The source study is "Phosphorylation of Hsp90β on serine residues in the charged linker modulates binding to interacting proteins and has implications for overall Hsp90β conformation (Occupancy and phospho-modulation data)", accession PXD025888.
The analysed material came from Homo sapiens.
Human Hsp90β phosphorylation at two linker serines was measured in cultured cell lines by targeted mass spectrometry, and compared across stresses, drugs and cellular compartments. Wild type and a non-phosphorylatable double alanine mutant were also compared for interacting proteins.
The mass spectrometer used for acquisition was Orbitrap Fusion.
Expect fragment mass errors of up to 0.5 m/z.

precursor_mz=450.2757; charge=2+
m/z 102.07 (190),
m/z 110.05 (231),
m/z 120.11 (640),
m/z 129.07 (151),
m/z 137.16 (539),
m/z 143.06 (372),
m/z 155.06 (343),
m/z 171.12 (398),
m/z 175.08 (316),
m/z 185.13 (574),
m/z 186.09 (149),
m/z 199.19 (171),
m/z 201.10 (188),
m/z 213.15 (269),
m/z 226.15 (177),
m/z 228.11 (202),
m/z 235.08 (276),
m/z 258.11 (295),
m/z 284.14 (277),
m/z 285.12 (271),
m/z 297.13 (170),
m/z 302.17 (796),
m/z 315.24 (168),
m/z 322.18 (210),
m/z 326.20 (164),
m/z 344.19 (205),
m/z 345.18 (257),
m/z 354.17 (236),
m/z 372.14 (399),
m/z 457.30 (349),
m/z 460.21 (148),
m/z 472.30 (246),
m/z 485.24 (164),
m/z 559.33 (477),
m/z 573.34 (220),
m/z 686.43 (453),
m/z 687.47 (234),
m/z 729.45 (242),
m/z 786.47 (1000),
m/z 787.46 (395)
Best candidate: IGGISGIFK(+8)
Est. probability: 99%
Molecular formula: C36[13C]6H70N8[15N]2O11 | Intensity explained: 48% | Protein match: Lariat debranching enzyme (DBR1, Q9UK59) | Location: 120-128 | Taxon: Homo sapiens | Stretches of unproven order: none
Labelled peaks:
mz,ion
120.11,imm. F
137.16,y1-H2O
143.06,a2
155.06,y1
171.12,b2
228.11,b3
284.14,y2-H2O
302.17,y2
472.30,y4
485.24,b6
559.33,y5
729.45,y7
786.47,y8
787.46,y8 isotope